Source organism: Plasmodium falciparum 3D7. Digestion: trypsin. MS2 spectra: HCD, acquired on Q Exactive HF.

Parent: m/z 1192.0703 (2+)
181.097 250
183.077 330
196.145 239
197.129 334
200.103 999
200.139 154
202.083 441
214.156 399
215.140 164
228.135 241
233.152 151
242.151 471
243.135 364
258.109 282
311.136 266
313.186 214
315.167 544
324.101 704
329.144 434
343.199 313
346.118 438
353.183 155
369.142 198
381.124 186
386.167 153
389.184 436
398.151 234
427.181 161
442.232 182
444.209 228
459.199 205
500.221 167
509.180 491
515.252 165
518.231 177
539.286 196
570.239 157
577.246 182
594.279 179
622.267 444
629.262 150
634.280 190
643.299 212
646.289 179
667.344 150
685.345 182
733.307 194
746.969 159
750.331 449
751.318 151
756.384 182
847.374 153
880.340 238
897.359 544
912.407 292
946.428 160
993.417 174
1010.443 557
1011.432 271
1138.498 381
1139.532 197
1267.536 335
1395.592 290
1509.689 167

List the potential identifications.
YC[Carbamidomethyl]GQLQM[Oxidation]IQEQISNLEAQIT (confidence 99%)

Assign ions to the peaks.
215.140 y2-18
233.152 y2
311.136 int EAQ-18
313.186 int AQI
315.167 int ISN
324.101 b2
329.144 int EAQ
343.199 y3-18
346.118 int C[Carbamidomethyl]GQ
381.124 b3
386.167 int QEQ
389.184 int LQM[Oxidation]
442.232 int LEAQ
444.209 int SNLE
459.199 int C[Carbamidomethyl]GQL
509.180 b4
518.231 int M[Oxidation]IQE
622.267 b5
733.307 b6-17
750.331 b6
880.340 b7-17
897.359 b7
993.417 b8-17
1010.443 b8
1138.498 b9
1267.536 b10
1395.592 b11